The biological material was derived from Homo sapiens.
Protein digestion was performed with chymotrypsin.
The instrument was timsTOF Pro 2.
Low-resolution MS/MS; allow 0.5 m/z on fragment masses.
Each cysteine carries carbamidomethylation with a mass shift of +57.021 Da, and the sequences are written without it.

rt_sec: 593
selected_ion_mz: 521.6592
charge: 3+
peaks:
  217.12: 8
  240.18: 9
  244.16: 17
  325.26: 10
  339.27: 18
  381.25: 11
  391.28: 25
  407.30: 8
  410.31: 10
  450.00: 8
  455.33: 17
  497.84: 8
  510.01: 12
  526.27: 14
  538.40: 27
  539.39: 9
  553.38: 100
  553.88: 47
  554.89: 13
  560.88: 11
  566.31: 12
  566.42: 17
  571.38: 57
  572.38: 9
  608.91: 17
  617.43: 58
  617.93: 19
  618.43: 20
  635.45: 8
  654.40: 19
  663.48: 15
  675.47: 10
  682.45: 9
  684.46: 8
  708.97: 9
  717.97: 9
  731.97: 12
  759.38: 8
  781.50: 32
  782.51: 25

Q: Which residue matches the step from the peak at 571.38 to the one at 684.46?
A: A difference of 113.08 is observed; it matches leucine or isoleucine (L/I), residue mass 113.08.

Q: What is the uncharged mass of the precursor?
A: M = (m/z − 1.00728) × 3 = 1561.956 Da.

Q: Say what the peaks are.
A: 217.12 is b2 | 244.16 is y2 | 391.28 is y7²⁺ | 455.33 is y8²⁺ | 553.38 is y10²⁺ or y5-H2O | 560.88 is b10²⁺ | 571.38 is y5 | 572.38 is y5 iso1 | 617.43 is y11²⁺ | 654.40 is b6 | 684.46 is y6 | 708.97 is b13²⁺ | 781.50 is y7

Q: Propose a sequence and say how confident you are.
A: TDIKPVKPIKAKPQ, very strong, 99%

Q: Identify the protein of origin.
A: Microtubule-associated protein 6 (MAP6, Q96JE9), residues 309 to 322.

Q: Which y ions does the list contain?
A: y2, y5, y6, y7, y8 and y11.

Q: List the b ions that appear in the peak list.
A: b2, b6, b10 and b13.

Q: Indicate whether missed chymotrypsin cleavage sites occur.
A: Count: 0.